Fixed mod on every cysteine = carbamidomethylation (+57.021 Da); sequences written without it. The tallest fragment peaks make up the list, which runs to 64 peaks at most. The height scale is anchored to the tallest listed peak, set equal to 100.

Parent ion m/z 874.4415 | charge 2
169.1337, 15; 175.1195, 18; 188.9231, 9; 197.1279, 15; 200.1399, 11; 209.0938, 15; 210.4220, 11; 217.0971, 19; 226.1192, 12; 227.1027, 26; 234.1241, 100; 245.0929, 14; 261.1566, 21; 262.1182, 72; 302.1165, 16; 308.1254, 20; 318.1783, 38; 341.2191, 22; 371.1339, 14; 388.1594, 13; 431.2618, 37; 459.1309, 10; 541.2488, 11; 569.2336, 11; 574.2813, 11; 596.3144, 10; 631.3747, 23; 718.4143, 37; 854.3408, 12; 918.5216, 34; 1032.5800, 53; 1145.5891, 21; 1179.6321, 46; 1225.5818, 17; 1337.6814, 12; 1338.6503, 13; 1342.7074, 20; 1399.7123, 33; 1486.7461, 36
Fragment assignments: 261.1566 y2 +NK; 318.1783 y3 +G; 431.2618 y4 +L; 631.3747 y6 +SI; 718.4143 y7 +S; 918.5216 y9 +SL; 1032.5800 y10 +N; 1179.6321 y11 +F; 1342.7074 y12 +Y; 1399.7123 y13 +G; 1486.7461 y14 +S; 262.1182 b2 +NF; 569.2336 b5 +SGY; 245.0929 b2-NH3; 388.1594 b4-H2O; 234.1241 a2; 308.1254 internal SGY
Candidates: {"NFSGYFNSLSSILGNK": "99%"}
Modifications: none; Elemental formula: C79H118N20O25; Calculated mass: 1746.8577 Da; Precursor error: +6.1 ppm; Explained intensity: 66%; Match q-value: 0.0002; Neutral mass: 1746.868 Da

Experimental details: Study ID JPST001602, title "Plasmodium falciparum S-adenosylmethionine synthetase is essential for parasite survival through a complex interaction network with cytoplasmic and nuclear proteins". The sample: organism: Plasmodium falciparum; strain: NF54; extract: streptavidin pull-down of biotinylated proteins; method: nanoLC-MS/MS Orbitrap Exploris 480 DDA positive mode. Peptides were generated by digestion with trypsin. MS2 fragmentation method: HCD.